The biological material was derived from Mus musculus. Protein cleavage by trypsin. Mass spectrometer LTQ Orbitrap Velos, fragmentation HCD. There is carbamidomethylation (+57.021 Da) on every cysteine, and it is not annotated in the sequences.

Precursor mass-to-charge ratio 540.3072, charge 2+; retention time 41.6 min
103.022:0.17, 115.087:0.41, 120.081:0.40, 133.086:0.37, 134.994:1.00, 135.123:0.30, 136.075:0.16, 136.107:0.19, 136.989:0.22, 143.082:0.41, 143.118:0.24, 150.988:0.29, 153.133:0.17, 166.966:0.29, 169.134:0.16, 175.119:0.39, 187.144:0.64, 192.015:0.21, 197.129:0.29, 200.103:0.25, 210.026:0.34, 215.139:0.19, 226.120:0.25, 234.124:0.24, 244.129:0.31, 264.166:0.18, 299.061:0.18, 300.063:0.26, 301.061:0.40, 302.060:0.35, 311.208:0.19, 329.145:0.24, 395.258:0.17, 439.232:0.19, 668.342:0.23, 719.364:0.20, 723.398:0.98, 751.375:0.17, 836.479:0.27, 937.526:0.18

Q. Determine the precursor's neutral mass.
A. Using (m/z − 1.00728) × 2, the mass is 1078.600 Da.

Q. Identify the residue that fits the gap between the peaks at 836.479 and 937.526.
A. The spacing of 101.047 matches threonine (T), whose residue mass is 101.048.

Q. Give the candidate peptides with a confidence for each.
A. {"AATLAQELEK(+6)": "confident, 99%"}

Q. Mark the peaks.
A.
- 153.13: y_1
- 395.26: y_3
- 723.40: y_6
- 836.48: y_7
- 937.53: y_8
- 143.08: b_2
- 244.13: b_3
- 135.12: y_1-H2O
- 136.11: y_1-NH3
- 264.17: y_2-H2O
- 226.12: b_3-H2O
- 115.09: a_2
- 329.15: int(AQE)

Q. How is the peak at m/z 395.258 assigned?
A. Identity of m/z 395.258: y_3 - the last 3 residues (LEK), charge 1+.

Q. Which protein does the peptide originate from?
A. Structural maintenance of chromosomes protein 1A (Smc1a, Q9CU62), residues 386 to 395.